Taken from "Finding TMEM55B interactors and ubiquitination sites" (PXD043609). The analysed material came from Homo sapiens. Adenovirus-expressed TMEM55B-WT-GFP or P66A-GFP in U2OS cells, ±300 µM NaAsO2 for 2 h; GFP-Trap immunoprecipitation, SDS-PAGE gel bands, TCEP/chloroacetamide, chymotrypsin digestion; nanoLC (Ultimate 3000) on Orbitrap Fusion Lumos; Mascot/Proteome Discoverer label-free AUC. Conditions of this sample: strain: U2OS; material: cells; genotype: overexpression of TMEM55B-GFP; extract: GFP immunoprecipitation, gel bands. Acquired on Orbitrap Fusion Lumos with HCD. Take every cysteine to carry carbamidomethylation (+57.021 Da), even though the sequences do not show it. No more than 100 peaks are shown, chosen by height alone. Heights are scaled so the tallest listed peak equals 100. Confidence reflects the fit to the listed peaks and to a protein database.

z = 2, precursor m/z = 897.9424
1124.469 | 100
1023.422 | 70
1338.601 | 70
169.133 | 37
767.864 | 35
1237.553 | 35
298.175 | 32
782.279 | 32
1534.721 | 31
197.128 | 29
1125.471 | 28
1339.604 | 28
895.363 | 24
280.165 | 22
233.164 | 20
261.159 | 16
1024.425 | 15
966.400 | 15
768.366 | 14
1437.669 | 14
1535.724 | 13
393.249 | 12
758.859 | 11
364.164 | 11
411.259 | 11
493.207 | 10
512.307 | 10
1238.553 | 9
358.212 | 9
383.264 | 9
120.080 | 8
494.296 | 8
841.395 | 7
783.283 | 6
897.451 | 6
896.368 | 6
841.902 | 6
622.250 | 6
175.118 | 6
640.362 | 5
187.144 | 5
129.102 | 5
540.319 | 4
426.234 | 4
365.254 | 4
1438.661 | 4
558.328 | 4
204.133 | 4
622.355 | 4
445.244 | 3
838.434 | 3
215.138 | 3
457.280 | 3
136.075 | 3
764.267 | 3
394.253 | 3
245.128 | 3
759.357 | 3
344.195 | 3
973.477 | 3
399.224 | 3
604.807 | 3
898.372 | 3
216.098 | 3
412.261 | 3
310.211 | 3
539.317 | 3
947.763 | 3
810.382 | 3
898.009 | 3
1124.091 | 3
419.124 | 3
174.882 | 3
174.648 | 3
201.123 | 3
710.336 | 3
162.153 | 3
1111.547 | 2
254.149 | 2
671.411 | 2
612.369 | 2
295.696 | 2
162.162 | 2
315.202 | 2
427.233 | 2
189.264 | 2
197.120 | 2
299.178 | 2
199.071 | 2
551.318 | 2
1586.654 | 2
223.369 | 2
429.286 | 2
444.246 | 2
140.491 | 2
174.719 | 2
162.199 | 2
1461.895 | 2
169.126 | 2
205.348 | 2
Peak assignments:
* 204.133 = y2 +GK
* 364.164 = y3 +C
* 493.207 = y4 +E
* 622.250 = y5 +E
* 782.279 = y6 +C
* 895.363 = y7 +I
* 966.400 = y8 +A
* 1023.422 = y9 +G
* 1124.469 = y10 +T
* 1237.553 = y11 +I
* 1338.601 = y12 +T
* 1437.669 = y13 +V
* 1534.721 = y14 +P
* 767.864 = y14++
* 841.395 = y15++ +F
* 261.159 = b2 +IF
* 358.212 = b3 +P
* 457.280 = b4 +V
* 558.328 = b5 +T
* 671.411 = b6 +I
* 129.102 = y1-H2O
* 764.267 = y6-H2O
* 710.336 = y13-H2O++
* 758.859 = y14-H2O++
* 540.319 = b5-H2O
* 233.164 = a2
* 429.286 = a4
* 169.133 = internal PV-CO
* 187.144 = internal TI-CO
* 197.128 = internal PV
* 201.123 = internal VT
* 215.138 = internal TI
* 245.128 = internal FP
* 280.165 = internal PVT-H2O
* 298.175 = internal PVT
* 344.195 = internal FPV
* 411.259 = internal PVTI
* 419.124 = internal CEE
* 445.244 = internal FPVT
* 512.307 = internal PVTIT
* 120.080 = imm. F
* 299.178 = internal PVT 13C
* 412.261 = internal PVTI 13C
* 759.357 = y14-H2O++ 13C
* 768.366 = y14++ 13C
* 783.283 = y6 13C
* 841.902 = y15++ 13C
* 896.368 = y7 13C
* 1024.425 = y9 13C
* 1125.471 = y10 13C
* 1238.553 = y11 13C
* 1339.604 = y12 13C
* 1438.661 = y13 13C
* 1535.724 = y14 13C
Likeliest peptide: IFPVTITGAICEECGK
ID confidence: 0.99
Next best: none
Share of listed intensity explained: 85%
Species: Homo sapiens
Measured neutral mass: 1793.870 Da
Residues the ladder does not order: G15-K16